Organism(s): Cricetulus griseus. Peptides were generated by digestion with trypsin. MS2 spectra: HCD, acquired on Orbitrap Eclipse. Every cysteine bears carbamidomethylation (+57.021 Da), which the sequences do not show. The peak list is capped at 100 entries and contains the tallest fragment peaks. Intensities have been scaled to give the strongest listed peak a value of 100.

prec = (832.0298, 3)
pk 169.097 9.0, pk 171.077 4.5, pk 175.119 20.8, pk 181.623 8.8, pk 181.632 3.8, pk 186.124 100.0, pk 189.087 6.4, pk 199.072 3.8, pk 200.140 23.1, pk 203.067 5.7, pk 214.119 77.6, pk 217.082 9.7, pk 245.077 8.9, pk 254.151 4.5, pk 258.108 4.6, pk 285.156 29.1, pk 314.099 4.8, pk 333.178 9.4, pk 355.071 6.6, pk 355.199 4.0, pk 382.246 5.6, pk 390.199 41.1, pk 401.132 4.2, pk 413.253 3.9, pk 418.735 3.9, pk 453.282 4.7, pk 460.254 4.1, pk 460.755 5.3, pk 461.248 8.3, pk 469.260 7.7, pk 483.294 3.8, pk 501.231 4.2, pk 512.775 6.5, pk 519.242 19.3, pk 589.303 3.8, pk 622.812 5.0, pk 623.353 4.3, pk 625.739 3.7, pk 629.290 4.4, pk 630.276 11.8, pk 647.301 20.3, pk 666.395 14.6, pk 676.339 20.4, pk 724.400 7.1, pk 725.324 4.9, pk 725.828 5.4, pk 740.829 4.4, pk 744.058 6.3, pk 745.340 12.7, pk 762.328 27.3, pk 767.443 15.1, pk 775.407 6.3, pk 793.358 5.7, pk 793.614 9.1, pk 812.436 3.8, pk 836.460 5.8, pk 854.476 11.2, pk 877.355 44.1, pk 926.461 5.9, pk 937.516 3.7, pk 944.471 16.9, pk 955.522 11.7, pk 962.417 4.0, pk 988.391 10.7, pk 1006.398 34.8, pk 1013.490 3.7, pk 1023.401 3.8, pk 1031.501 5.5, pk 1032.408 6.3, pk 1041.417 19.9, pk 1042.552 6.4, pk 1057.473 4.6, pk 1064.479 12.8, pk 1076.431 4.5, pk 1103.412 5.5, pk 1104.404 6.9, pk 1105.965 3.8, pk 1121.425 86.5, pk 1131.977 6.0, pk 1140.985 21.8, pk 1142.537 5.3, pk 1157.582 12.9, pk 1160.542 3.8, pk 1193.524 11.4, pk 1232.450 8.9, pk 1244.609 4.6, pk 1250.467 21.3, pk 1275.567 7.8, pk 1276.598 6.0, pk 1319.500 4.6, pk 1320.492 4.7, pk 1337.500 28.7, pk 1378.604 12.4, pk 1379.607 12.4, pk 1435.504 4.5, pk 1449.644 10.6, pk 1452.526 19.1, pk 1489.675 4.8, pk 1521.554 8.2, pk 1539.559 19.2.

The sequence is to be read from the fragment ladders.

Precursor record: m/z 832.0298 | charge 3+ | neutral mass 2493.068 Da.

y ladder from the C-terminus, baseline water + proton = 19.018:
y 333.178: +314.160 = a gap that could be K + W
y 390.199: +57.021 = G
y 519.242: +129.043 = E
y 647.301: +128.059 = Q
y 762.328: +115.027 = D
y 877.355: +115.027 = D
y 1006.398: +129.043 = E
y 1121.425: +115.027 = D
y 1250.467: +129.042 = E
y 1337.500: +87.033 = S
y 1452.526: +115.026 = D
y 1539.559: +87.033 = S
Delta mass, final y ion to intact peptide (MH+): 954.52 = a gap (residues unknown)

We read the b series from the N-terminus, starting from a proton (1.007):
b2 214.119: +213.112 = a gap that could be G + R, or N + V
b3 285.156: +71.037 = A
b4 413.253: +128.097 = K
b 666.395: +253.142 = a gap that could be P + R
b 767.443: +101.048 = T
b 854.476: +87.033 = S
b 955.522: +101.046 = T
b 1042.552: +87.030 = S
b 1157.582: +115.030 = D
b 1244.609: +87.027 = S

Partial sequence: <213.112>AK<253.142>TSTSDSEDEDDQEG<314.160>.

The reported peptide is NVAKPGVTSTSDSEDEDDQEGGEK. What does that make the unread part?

Gap 213.112 -> NV (213.111)
Gap 253.142 -> PGV (253.143)
Gap 314.160 -> GEK (314.159)
The whole peptide comes to 2493.063 Da, against 2493.068 measured.

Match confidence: very strong, 99%
Fragment ions: internal TS-H2O at 171.077; a2 at 186.124; internal TS at 189.087; internal SE-H2O at 199.072; internal AK at 200.140; internal SD at 203.067; b2 at 214.119; internal SE at 217.082; internal ED at 245.077; internal PGV at 254.151; internal QE at 258.108; b3 at 285.156; y3 at 333.178; internal PGVT at 355.199; internal KPGV at 382.246; y4 at 390.199; b4 at 413.253; b9-H2O 2+ at 418.735; b10-H2O 2+ at 469.260; y5-H2O at 501.231; b11-H2O 2+ at 512.775; y5 at 519.242; b13 2+ at 622.812; y11 2+ at 625.739; y6-H2O at 629.290; y6-NH3 at 630.276; y6 at 647.301; b7 at 666.395; y7 at 762.328; b8 at 767.443; b9-H2O at 836.460; b9 at 854.476; y8 at 877.355; b10-H2O at 937.516; b10 at 955.522; y9-H2O at 988.391; y9 at 1006.398; y20-H2O 2+ at 1032.408; y20 2+ at 1041.417; b11 at 1042.552; y10-H2O at 1103.412; y10-NH3 at 1104.404; y10 at 1121.425; y22-H2O 2+ at 1131.977; y22 2+ at 1140.985; b12 at 1157.582; y11-H2O at 1232.450; b13 at 1244.609; y11 at 1250.467; y12-H2O at 1319.500; y12-H2O M+1 at 1320.492; y12 at 1337.500; y13-NH3 at 1435.504; y13 at 1452.526; y14-H2O at 1521.554; y14 at 1539.559